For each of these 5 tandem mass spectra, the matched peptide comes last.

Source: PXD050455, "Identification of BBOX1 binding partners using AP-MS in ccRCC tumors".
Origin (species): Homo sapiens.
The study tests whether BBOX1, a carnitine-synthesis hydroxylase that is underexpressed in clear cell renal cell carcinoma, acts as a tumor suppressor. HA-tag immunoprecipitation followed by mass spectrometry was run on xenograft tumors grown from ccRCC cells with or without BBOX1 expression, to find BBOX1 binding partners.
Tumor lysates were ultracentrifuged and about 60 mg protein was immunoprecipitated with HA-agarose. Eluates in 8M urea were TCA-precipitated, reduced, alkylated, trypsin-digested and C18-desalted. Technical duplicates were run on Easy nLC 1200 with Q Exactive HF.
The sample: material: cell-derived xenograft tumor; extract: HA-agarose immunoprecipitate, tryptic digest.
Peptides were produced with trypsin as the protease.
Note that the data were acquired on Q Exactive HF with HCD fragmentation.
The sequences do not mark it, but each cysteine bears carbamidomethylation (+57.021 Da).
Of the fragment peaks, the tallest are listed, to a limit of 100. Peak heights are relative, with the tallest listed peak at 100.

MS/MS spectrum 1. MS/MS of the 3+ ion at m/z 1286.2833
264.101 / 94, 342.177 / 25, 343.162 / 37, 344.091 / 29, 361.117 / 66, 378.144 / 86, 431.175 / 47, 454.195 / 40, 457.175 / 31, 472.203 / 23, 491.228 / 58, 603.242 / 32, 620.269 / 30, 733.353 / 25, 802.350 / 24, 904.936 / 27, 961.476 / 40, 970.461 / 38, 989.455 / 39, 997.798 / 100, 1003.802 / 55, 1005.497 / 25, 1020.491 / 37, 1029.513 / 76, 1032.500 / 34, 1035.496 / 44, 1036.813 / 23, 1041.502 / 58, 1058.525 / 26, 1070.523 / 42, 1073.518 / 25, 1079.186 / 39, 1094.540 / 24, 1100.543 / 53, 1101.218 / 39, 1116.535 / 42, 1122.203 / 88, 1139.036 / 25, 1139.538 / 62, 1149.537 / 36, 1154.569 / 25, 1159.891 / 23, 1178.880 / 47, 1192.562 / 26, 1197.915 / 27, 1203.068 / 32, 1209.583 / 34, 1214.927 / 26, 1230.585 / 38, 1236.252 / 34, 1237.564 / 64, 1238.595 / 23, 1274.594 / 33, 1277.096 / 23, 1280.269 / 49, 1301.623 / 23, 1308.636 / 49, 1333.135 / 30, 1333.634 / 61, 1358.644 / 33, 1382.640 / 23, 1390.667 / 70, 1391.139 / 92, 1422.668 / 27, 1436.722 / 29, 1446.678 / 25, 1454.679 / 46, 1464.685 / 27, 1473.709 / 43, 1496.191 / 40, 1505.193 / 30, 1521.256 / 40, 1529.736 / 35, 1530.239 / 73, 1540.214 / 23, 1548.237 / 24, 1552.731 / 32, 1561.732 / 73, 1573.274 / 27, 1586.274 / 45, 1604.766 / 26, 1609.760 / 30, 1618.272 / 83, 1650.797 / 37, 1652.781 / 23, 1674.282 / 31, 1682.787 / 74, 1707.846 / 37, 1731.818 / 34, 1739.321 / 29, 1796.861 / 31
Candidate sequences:
1. SIDDLEEKVAHAKEENLSMHQM[+15.9949]LDQTLLELNNM at M+2, 95%
Ions assigned: y(2) at 264.10, internal-LNN at 342.18, y(3)-NH3 at 361.12, y(3) at 378.14, b(4) at 431.18, y(4) at 491.23, y(5)-NH3 at 603.24, y(5) at 620.27, y(6) at 733.35, b(7) at 802.35, b(16)++ at 904.94, b(17)++ at 961.48, b(9) at 1029.51, y(9)-NH3 at 1058.53, b(19)++ at 1070.52, b(10) at 1100.54, b(20)++ at 1139.04, b(20)++ iso1 at 1139.54, b(21)++ at 1203.07, b(12) at 1308.64, b(23)++ at 1333.14, b(23)++ iso1 at 1333.63, b(24)++ at 1390.67, b(13) at 1436.72, b(25)++ at 1454.68, b(26)-H2O++ at 1496.19, b(26)++ at 1505.19, b(27)-H2O++ at 1552.73, b(27)++ at 1561.73, b(28)-NH3++ at 1609.76, b(28)++ at 1618.27, b(29)-NH3++ at 1674.28, b(29)++ at 1682.79, b(30)++ at 1739.32

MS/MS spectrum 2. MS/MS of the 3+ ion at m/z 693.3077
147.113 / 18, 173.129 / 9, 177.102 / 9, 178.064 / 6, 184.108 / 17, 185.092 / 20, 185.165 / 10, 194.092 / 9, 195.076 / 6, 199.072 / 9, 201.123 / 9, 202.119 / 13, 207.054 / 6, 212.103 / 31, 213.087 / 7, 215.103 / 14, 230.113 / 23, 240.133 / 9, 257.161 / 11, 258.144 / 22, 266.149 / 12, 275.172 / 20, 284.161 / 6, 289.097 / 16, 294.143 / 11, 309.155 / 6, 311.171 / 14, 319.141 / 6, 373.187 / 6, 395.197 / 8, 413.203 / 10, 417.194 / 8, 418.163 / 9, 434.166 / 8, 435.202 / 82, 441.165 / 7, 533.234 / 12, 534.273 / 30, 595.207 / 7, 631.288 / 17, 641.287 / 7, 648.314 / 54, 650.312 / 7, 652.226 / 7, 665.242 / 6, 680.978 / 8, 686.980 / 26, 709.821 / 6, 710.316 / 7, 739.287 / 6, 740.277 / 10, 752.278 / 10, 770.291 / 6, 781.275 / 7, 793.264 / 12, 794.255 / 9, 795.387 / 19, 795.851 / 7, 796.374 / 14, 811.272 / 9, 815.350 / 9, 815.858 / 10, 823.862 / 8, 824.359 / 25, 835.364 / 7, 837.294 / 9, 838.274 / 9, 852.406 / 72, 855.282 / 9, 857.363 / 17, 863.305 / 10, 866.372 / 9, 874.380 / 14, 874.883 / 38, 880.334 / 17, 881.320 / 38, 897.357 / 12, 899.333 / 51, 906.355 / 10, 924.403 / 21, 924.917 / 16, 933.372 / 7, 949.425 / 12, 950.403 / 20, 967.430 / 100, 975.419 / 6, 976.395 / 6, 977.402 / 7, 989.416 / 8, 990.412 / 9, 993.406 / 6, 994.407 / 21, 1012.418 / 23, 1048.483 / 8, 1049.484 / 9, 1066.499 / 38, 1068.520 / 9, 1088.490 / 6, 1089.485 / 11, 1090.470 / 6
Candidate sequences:
1. QTVTGGDSEIVDGFNVCQK with an aluminium ion in place of three protons (+23.958 Da) (unlocalised), 90%
Ions assigned: y(1) at 147.11, internal-TV-CO at 173.13, internal-TV at 201.12, a(2) at 202.12, b(2)-H2O at 212.10, b(2)-NH3 at 213.09, internal-VD at 215.10, b(2) at 230.11, y(2)-H2O at 257.16, y(2)-NH3 at 258.14, y(2) at 275.17, internal-CQ at 289.10, b(3)-H2O at 311.17, internal-GFN at 319.14, b(4)-NH3 at 413.20, y(3)-H2O at 417.19, internal-DGFN at 434.17, y(3) at 435.20, y(4) at 534.27, y(5)-NH3 at 631.29, y(5) at 648.31, b(7)-H2O at 665.24, b(8)-H2O at 752.28, b(8) at 770.29, y(6) at 795.39, y(7) at 852.41, y(16)-H2O++ at 866.37, b(9)-H2O at 881.32, b(9) at 899.33, y(8)-H2O at 949.43, y(8)-NH3 at 950.40, y(8) at 967.43, b(10)-H2O at 994.41, b(10) at 1012.42, y(9)-H2O at 1048.48, y(9)-H2O iso1 at 1049.48, y(9) at 1066.50

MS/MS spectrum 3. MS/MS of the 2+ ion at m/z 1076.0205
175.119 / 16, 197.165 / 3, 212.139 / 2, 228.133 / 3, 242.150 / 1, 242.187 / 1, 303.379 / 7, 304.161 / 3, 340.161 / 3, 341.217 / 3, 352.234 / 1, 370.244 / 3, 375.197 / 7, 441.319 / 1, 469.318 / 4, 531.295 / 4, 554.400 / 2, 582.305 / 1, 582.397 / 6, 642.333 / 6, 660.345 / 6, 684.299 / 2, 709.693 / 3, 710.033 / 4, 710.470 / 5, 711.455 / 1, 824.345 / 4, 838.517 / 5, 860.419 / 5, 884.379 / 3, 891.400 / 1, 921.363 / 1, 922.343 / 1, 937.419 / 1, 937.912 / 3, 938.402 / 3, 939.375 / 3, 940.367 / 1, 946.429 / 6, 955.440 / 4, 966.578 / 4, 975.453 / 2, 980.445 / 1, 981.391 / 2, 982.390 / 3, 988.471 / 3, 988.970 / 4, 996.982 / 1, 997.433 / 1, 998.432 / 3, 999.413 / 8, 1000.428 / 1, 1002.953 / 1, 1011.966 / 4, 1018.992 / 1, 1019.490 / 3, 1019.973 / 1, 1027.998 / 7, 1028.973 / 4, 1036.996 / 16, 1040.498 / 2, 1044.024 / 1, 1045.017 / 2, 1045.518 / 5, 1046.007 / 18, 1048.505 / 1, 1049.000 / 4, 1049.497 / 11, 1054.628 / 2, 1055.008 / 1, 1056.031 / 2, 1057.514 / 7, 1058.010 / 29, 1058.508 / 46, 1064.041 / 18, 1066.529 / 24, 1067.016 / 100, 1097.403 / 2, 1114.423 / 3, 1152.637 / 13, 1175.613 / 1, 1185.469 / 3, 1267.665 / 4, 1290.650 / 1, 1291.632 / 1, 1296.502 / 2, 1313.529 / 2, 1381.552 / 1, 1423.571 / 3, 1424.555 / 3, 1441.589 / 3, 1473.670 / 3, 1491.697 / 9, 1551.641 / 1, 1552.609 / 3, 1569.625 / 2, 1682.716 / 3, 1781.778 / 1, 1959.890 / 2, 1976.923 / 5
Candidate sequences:
1. KIQVLQQQADDAEERAER, carrying an aluminium ion in place of three protons (+23.958 Da) at an undetermined site, 90%
Ions assigned: y(1) at 175.12, internal-QV at 228.13, internal-IQ at 242.15, b(2) at 242.19, y(2) at 304.16, internal-IQV at 341.22, b(3)-H2O at 352.23, b(3) at 370.24, y(3) at 375.20, a(4) at 441.32, b(4) at 469.32, y(4) at 531.30, a(5) at 554.40, b(5) at 582.40, y(5)-H2O at 642.33, y(5) at 660.35, b(7) at 838.52, y(7) at 884.38, y(15)++ at 891.40, y(16)-H2O++ at 946.43, y(16)++ at 955.44, b(8) at 966.58, b(17)-NH3++ at 980.45, y(8)-H2O at 981.39, y(8)-NH3 at 982.39, b(17)++ at 988.97, y(8) at 999.41, y(17)-H2O++ at 1002.95, y(17)++ at 1011.97, precursor-H2O++ at 1067.02, y(9)-NH3 at 1097.40, y(9) at 1114.42, b(10) at 1152.64, y(10) at 1185.47, b(11) at 1267.67, y(11)-NH3 at 1296.50, y(11) at 1313.53, y(12)-H2O at 1423.57, y(12)-NH3 at 1424.56, y(12) at 1441.59, b(13)-H2O at 1473.67, b(13) at 1491.70, y(13)-H2O at 1551.64, y(13)-NH3 at 1552.61, y(13) at 1569.63, y(14) at 1682.72, y(15) at 1781.78, b(17)-NH3 at 1959.89, b(17) at 1976.92

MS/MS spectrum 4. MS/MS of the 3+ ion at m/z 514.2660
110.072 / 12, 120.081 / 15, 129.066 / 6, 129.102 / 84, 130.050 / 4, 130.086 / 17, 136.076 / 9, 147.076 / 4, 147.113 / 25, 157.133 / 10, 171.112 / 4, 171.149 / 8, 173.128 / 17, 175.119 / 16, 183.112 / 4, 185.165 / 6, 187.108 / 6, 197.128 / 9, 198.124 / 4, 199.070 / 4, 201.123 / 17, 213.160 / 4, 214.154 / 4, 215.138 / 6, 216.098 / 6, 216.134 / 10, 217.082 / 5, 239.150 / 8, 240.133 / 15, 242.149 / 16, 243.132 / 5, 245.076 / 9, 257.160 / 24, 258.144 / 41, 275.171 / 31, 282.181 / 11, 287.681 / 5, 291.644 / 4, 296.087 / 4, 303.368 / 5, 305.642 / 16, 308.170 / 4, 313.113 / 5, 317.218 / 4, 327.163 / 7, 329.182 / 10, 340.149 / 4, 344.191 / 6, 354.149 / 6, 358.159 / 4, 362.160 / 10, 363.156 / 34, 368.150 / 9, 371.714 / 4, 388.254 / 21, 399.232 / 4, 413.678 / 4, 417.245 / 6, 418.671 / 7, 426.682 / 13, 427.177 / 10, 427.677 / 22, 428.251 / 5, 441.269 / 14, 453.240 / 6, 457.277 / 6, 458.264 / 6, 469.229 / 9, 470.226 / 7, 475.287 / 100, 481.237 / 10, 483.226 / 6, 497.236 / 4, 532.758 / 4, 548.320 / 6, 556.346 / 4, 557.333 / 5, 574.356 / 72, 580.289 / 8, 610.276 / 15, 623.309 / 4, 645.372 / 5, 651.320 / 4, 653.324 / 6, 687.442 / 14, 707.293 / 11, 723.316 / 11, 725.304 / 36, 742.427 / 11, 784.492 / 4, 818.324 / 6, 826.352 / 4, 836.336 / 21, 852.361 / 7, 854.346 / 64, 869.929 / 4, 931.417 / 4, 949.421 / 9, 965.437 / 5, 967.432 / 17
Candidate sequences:
1. SKQLEDELVSLQK, carrying an aluminium ion in place of three protons (+23.958 Da) at an undetermined site, 90%
Ions assigned: y(1)-H2O at 129.10, y(1)-NH3 at 130.09, y(1) at 147.11, internal-SL-CO at 173.13, internal-SL-H2O at 183.11, internal-LV-CO at 185.17, internal-VS at 187.11, b(2)-H2O at 198.12, internal-SL at 201.12, internal-LV at 213.16, internal-QL-CO at 214.15, internal-EL-CO at 215.14, b(2) at 216.13, internal-DE-CO at 217.08, internal-QL at 242.15, internal-EL at 243.13, internal-DE at 245.08, y(2)-H2O at 257.16, y(2)-NH3 at 258.14, y(2) at 275.17, y(5)++ at 287.68, b(5)++ at 305.64, b(3)-NH3 at 327.16, internal-SLQ at 329.18, internal-DEL-H2O at 340.15, b(3) at 344.19, b(6)-H2O++ at 354.15, internal-DEL at 358.16, b(6)++ at 363.16, y(3) at 388.25, b(7)-H2O++ at 418.67, b(7)++ at 427.68, internal-VSLQ at 428.25, b(4) at 457.28, y(4)-NH3 at 458.26, y(4) at 475.29, y(5)-H2O at 556.35, y(5)-NH3 at 557.33, y(5) at 574.36, b(5) at 610.28, y(6) at 687.44, b(6)-H2O at 707.29, b(6) at 725.30, a(7) at 826.35, b(7)-H2O at 836.34, b(7) at 854.35, b(8)-H2O at 949.42, b(8) at 967.43

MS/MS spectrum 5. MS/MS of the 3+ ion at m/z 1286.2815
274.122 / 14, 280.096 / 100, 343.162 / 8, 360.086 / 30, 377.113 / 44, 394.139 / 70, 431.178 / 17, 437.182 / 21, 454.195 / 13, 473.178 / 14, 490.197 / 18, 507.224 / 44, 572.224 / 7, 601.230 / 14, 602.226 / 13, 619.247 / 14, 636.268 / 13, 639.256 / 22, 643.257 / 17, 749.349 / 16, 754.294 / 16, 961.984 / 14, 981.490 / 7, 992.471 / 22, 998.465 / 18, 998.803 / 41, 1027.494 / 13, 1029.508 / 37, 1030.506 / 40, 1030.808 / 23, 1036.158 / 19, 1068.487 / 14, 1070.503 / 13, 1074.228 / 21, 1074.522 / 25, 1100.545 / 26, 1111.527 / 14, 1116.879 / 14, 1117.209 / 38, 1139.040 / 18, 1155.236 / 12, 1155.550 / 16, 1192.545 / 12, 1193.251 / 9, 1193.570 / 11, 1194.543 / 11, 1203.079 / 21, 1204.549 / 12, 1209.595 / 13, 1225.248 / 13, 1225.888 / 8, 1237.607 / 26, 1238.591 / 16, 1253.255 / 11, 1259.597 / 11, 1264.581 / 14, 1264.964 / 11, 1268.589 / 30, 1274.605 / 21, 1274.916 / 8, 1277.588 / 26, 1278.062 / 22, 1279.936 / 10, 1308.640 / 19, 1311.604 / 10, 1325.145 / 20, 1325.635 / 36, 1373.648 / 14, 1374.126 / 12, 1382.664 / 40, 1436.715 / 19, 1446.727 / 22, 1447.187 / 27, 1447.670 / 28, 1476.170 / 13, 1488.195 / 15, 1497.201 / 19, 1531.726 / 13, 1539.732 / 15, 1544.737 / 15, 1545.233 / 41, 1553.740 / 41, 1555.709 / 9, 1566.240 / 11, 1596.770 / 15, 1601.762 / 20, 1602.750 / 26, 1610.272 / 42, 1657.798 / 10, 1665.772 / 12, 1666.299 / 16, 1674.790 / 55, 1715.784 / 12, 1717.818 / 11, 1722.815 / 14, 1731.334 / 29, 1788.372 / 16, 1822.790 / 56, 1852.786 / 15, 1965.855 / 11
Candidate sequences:
1. SIDDLEEKVAHAKEENLSMHQMLDQTLLELNNM[+15.9949] at M+2, 99%
Ions assigned: y(2) at 280.10, y(3)-NH3 at 377.11, y(3) at 394.14, b(4) at 431.18, y(4)-NH3 at 490.20, y(4) at 507.22, y(5)-NH3 at 619.25, y(5) at 636.27, y(6) at 749.35, b(9) at 1029.51, b(9) iso1 at 1030.51, b(19)++ at 1070.50, y(9)-NH3 at 1074.52, b(10) at 1100.55, b(20)++ at 1139.04, b(21)-NH3++ at 1194.54, b(21)++ at 1203.08, b(11) at 1237.61, b(22)-H2O++ at 1259.60, b(22)++ at 1268.59, precursor-NH3+++ at 1279.94, b(12) at 1308.64, b(23)++ at 1325.15, b(24)-H2O++ at 1373.65, b(24)-NH3++ at 1374.13, b(24)++ at 1382.66, b(13) at 1436.72, b(26)-H2O++ at 1488.20, b(26)++ at 1497.20, b(27)-H2O++ at 1544.74, b(27)-NH3++ at 1545.23, b(27)++ at 1553.74, b(28)-NH3++ at 1601.76, b(28)++ at 1610.27, b(29)-H2O++ at 1665.77, b(29)-NH3++ at 1666.30, b(29)++ at 1674.79, y(14) at 1715.78, b(30)-NH3++ at 1722.82, b(30)++ at 1731.33, b(31)++ at 1788.37